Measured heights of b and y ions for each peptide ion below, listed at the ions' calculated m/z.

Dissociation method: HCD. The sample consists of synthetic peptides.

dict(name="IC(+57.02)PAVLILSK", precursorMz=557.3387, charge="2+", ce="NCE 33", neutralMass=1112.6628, moz=[147.113, 234.145, 274.122, 347.229, 420.781, 460.313, 500.797, 573.397, 672.465, 743.503, 840.555], int=[20, 11, 33, 14, 11, 10, 9, 17, 18, 15, 100], assignment=["y1", "y2", "b2", "y3", "y8^2", "y4", "y9^2", "y5", "y6", "y7", "y8"])

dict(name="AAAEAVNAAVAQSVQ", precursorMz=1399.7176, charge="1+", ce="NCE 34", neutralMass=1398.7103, moz=[143.081, 147.076, 214.119, 246.145, 333.177, 343.161, 414.198, 461.235, 513.267, 627.310, 698.347, 769.384, 868.452, 939.489], int=[12, 20, 30, 9, 4, 67, 82, 9, 47, 55, 100, 65, 23, 6], assignment=["b2", "y1", "b3", "y2", "y3", "b4", "b5", "y4", "b6", "b7", "b8", "b9", "b10", "b11"])

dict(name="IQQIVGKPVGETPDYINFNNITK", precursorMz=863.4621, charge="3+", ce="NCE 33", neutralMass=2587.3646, moz=[147.113, 242.150, 248.160, 361.245, 370.208, 475.287, 482.303, 483.293, 582.361, 589.330, 639.382, 669.838, 720.362, 736.399, 767.477, 850.442, 911.455, 963.526, 975.502, 1004.013, 1053.547, 1110.089, 1126.589, 1149.663, 1241.616, 1250.710, 1338.669, 1439.717, 1568.759, 1625.781, 1724.849, 1821.902], int=[8, 100, 27, 8, 45, 13, 1, 31, 16, 21, 7, 24, 4, 23, 3, 56, 8, 22, 3, 5, 9, 4, 17, 5, 10, 9, 40, 6, 1, 6, 1, 5], assignment=["y1", "b2", "y2", "y3", "b3", "y4", "b9^2", "b4", "b5", "y5", "b6", "y11^2", "y12^2", "y6", "b7", "y7", "y16^2", "y8", "y17^2", "y18^2", "y19^2", "y20^2", "y9", "b11", "y10", "b12", "y11", "y12", "y13", "y14", "y15", "y16"])

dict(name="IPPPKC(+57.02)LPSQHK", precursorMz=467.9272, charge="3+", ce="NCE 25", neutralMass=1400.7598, moz=[147.113, 211.144, 284.172, 298.661, 308.197, 347.191, 403.733, 435.219, 452.260, 499.262, 499.266, 547.792, 596.315, 596.319, 628.334, 644.845, 693.375, 709.399, 806.459, 869.430, 1094.578], int=[2, 11, 1, 3, 1, 4, 1, 1, 1, 2, 2, 6, 100, 100, 1, 26, 1, 1, 1, 1, 1], assignment=["y1", "b2", "y2", "y5^2", "b3", "b6^2", "b7^2", "y7^2", "b8^2", "y4", "y8^2", "y9^2", "y5", "y10^2", "b11^2", "y11^2", "b6", "y6", "b7", "y7", "y9"])

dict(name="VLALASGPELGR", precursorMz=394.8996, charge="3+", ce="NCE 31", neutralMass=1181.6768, moz=[175.119, 213.160, 232.140, 284.197, 286.164, 345.224, 474.267, 571.320, 715.373, 786.410], int=[96, 38, 56, 32, 67, 100, 72, 62, 17, 54], assignment=["y1", "b2", "y2", "b3", "y5^2", "y3", "y4", "y5", "y7", "y8"])

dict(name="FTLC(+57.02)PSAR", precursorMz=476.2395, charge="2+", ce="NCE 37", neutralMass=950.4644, moz=[175.119, 215.624, 246.156, 249.123, 295.639, 333.188, 430.241, 590.271, 703.356, 804.403], int=[20, 2, 3, 17, 5, 5, 100, 67, 67, 23], assignment=["y1", "y4^2", "y2", "b2", "y5^2", "y3", "y4", "y5", "y6", "y7"])

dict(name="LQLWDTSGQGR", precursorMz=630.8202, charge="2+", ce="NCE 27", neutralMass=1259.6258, moz=[175.119, 232.140, 242.150, 355.234, 360.199, 417.220, 453.707, 504.252, 510.249, 541.313, 574.278, 605.300, 656.340, 720.327, 757.388, 906.406, 1019.490, 1029.500, 1147.549], int=[1, 4, 81, 27, 1, 6, 2, 10, 6, 4, 6, 20, 2, 46, 1, 70, 100, 1, 1], assignment=["y1", "y2", "b2", "b3", "y3", "y4", "y8^2", "y5", "y9^2", "b4", "y10^2", "y6", "b5", "y7", "b6", "y8", "y9", "b9", "y10"])

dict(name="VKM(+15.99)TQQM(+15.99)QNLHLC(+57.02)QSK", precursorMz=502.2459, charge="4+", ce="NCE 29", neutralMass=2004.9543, moz=[147.113, 228.171, 234.145, 302.660, 362.203, 366.689, 375.206, 386.692, 425.538, 440.207, 443.234, 468.224, 476.254, 495.583, 500.256, 504.236, 522.234, 561.258, 564.285, 604.312, 635.318, 636.303, 637.803, 686.329, 701.832, 732.371, 765.861, 772.377, 816.385, 885.461, 999.504], int=[16, 17, 8, 13, 4, 11, 6, 15, 6, 6, 10, 11, 7, 11, 26, 4, 23, 5, 33, 13, 37, 100, 79, 6, 23, 3, 3, 24, 8, 5, 4], assignment=["y1", "b2", "y2", "b5^2", "y3", "b6^2", "b3", "y6^2", "y10^3", "b7^2", "y7^2", "y11^3", "b4", "b12^3", "y8^2", "b8^2", "y4", "b9^2", "y9^2", "b5", "y5", "y15^3", "y10^2", "b11^2", "y11^2", "b6", "y12^2", "y6", "y13^2", "y7", "y8"])

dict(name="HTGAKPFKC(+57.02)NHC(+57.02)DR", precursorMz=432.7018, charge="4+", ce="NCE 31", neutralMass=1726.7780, moz=[175.119, 239.114, 294.121, 367.172, 411.847, 450.177, 495.206, 530.914, 568.740, 587.235, 617.266, 701.278, 861.309], int=[31, 41, 16, 32, 65, 42, 24, 23, 53, 12, 100, 13, 17], assignment=["y1", "b2", "y4^2", "b4", "y9^3", "y3", "y7^2", "y13^3", "y8^2", "y4", "y9^2", "y5", "y6"])

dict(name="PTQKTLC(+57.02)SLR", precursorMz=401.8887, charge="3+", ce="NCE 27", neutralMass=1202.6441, moz=[175.119, 188.121, 199.108, 228.134, 268.136, 278.658, 288.203, 324.679, 327.166, 335.200, 375.235, 415.215, 439.250, 455.261, 503.279, 515.273, 535.266, 553.803, 556.309, 648.350, 669.393, 749.397, 877.492, 1005.551], int=[11, 1, 12, 1, 5, 5, 5, 4, 3, 3, 30, 1, 33, 5, 14, 1, 74, 100, 4, 37, 1, 64, 37, 1], assignment=["y1", "y3^2", "b2", "b4^2", "y4^2", "b5^2", "y2", "y5^2", "b3", "b6^2", "y3", "b7^2", "y7^2", "b4", "y8^2", "b9^2", "y4", "y9^2", "b5", "y5", "b6", "y6", "y7", "y8"])